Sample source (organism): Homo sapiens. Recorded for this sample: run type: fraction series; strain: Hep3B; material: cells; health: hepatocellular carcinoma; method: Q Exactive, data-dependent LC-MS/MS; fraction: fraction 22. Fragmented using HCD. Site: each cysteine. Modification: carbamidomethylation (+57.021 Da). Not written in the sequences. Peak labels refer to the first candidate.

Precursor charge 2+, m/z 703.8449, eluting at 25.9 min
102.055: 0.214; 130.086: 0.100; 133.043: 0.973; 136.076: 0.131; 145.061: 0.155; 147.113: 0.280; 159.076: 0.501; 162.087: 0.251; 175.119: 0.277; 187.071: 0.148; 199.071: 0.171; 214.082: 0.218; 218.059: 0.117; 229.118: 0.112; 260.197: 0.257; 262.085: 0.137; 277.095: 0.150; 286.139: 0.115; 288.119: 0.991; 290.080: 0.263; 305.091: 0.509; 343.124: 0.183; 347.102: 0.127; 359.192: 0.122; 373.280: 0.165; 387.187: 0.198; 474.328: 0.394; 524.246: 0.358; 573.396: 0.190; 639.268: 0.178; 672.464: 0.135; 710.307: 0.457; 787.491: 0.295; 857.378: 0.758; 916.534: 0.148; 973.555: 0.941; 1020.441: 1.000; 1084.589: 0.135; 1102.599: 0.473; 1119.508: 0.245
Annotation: 147.113: y1 +K, 260.197: y2 +L, 373.280: y3 +L, 474.328: y4 +T, 573.396: y5 +V, 672.464: y6 +V, 787.491: y7 +D, 916.534: y8 +E, 973.555: y9 +G, 1102.599: y10 +E, 145.061: b2 +SG, 305.091: b3 +C, 130.086: y1-NH3, 1084.589: y10-H2O, 277.095: a3, 347.102: internal-GCE, 102.055: imm(E), 133.043: imm(C(cam))
Best candidate: SGCEGEDVVTLLK
ID confidence: near certain, 99%
Modifications: only the fixed ones | Cleavages seen: 11 of 12 | From protein: Hexokinase-2 (HK2, P52789) | Residues: 626-638 | Taxon: Homo sapiens | Precursor neutral mass: 1405.675 Da | Order taken from the database: S1-G2
Likely co-fragmented peptide: TGEVYFADSFDR/2 at m/z 703.81, with 159.076: b2, 175.119: y1, 288.119: b3, 387.187: b4, 524.246: y4, 710.307: y6, 857.378: y7, 1020.441: y8, 1119.508: y9